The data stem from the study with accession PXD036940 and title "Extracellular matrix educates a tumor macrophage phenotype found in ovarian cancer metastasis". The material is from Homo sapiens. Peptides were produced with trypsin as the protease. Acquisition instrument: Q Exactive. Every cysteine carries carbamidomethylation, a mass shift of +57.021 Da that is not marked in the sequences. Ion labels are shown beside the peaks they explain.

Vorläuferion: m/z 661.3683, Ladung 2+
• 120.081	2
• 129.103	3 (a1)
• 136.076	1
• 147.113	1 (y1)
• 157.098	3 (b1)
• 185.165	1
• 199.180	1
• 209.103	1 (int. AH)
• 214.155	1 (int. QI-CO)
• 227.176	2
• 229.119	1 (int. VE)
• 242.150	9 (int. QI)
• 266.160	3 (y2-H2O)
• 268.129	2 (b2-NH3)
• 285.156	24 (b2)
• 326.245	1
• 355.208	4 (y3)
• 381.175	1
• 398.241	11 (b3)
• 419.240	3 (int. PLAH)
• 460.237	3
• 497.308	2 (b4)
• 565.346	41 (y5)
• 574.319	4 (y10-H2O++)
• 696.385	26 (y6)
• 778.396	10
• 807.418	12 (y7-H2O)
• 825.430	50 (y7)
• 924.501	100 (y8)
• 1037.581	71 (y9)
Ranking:
  [Carbamyl]-LQIVEMPLAHK (probable)
Formula: C59H100N16O16S | Theoretical neutral mass: 1320.7224 Da | Explained intensity: 94% | Bonds covered: 8 of 10 | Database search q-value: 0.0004 | Organism: Homo sapiens | Neutral mass: 1320.722 Da | Stretches of unproven order: P7-L8, A9-H10